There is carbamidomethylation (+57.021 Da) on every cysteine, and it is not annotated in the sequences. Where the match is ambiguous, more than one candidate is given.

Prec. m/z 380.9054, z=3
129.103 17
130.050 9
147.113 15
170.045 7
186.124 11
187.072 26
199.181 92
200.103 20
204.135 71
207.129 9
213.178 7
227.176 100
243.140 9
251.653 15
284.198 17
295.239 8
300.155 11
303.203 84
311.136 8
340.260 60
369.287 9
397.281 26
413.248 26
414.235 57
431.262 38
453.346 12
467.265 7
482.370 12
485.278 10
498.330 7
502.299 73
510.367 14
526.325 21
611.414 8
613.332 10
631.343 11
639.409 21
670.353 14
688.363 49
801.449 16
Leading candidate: ILLLGEAQVGK
Confidence: 99%
Could also be: none
PTMs: none | Chemical formula: C52H93N13O15 | Mass error: +2.6 ppm | Share of listed intensity explained: 89% | Protein: Mitochondrial Rho GTPase 2 (RHOT2, Q8IXI1) | Location: 7-17 | Taxon: Homo sapiens
What each peak is:
147.113: y1
204.135: y2
303.203: y3
431.262: y4
502.299: y5
251.653: y5++
631.343: y6
688.363: y7
801.449: y8
227.176: b2
340.260: b3
453.346: b4
510.367: b5
639.409: b6
129.103: y1-H2O
186.124: y2-H2O
414.235: y4-NH3
485.278: y5-NH3
243.140: y5-NH3++
613.332: y6-H2O
670.353: y7-H2O
199.181: a2
482.370: a5
611.414: a6
187.072: int. GE
200.103: int. AQ
284.198: int. LLG
300.155: int. LGE
397.281: int. LLLG

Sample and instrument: This sample is of Homo sapiens origin. Digestion: trypsin. Fragment ions were generated by HCD.